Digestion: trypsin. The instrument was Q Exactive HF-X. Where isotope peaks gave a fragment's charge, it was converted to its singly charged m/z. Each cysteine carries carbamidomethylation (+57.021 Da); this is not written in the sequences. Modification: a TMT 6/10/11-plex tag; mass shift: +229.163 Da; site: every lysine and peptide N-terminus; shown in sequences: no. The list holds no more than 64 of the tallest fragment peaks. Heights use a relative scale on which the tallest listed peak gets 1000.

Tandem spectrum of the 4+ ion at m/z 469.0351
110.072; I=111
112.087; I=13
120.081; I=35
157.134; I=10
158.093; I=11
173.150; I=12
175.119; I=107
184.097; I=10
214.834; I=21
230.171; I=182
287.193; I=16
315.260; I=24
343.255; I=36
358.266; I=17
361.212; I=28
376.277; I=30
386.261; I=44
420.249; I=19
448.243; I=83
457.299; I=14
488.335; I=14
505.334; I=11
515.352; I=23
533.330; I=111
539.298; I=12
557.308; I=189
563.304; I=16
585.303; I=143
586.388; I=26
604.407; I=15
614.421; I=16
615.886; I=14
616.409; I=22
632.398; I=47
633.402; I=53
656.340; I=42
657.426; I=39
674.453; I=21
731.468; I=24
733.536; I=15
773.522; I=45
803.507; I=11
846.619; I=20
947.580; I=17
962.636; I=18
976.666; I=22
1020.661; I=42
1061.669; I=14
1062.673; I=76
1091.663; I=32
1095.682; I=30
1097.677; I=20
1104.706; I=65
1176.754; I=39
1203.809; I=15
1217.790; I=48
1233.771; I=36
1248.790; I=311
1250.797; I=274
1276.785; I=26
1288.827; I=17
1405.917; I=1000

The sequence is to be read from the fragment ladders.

With m/z 469.0351 and charge 4+, the precursor has a neutral mass of 1872.111 Da.

Take water plus a proton (19.018) as the start and read the y series from the C-terminus:
y1 376.277: +357.259 = K(+229.16)
y2 733.536: +357.259 = K(+229.16)
y3 846.619: +113.083 = L/I
y5 1104.706: +258.087 = maybe E + E
y6 1217.790: +113.084 = L/I
y7 1288.827: +71.037 = A
Whole peptide (MH+) minus the last y ion: 584.29 = a gap (residues unknown)

The b series is read from the N-terminus and starts from a proton (1.007):
b1 361.212: +360.205 = M with the terminal +229.16
b2 448.243: +87.031 = S
b3 585.303: +137.060 = H
b4 656.340: +71.037 = A

So far the sequence reads MSHAL[258.087]LKK, with masses in place of the unread parts. Leu and Ile weigh the same, so both are written L.

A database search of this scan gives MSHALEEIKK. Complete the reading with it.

258.087 Da is EE, whose residues add up to 258.085.
Calculated mass 1872.111 Da; observed 1872.111 Da.

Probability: 99%
Assigned peaks:
mz,ion
110.072,immonium H
230.171,intact tag
358.266,y1-H2O+
361.212,b1+
376.277,y1+
420.249,a2+
448.243,b2+
488.335,y4++
557.308,a3+
585.303,b3+
656.340,b4+
733.536,y2+
846.619,y3+
1104.706,y5+
1217.790,y6+
1288.827,y7+